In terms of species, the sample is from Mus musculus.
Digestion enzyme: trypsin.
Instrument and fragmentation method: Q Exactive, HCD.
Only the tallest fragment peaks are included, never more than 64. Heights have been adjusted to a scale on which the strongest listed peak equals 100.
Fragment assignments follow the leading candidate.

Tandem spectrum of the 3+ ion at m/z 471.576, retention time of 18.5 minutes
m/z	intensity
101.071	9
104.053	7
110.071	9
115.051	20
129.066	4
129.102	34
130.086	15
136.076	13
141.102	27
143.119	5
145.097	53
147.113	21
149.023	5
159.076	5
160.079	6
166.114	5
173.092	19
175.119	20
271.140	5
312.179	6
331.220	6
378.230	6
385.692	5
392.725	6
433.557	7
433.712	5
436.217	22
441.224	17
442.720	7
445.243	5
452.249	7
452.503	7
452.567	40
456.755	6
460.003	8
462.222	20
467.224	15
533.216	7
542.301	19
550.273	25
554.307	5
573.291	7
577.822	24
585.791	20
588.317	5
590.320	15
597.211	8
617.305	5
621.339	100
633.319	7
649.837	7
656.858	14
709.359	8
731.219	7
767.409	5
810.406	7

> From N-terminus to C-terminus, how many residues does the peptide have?
Length: 12 residues.

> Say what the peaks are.
- y1, 147.113
- y6, 633.319
- y7²⁺, 385.692
- y8²⁺, 436.217
- y10²⁺, 550.273
- y11²⁺, 585.791
- y1-H2O, 129.102
- y1-NH3, 130.086
- imm. Q, 101.071
- imm. H, 110.071

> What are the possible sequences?
K(gg)ALDTHDQGSVK (very strong)

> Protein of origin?
BRCA1-A complex subunit Abraxas 1 (Abraxas1, Q8BPZ8), residues 346 to 357.

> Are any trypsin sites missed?
Zero missed sites.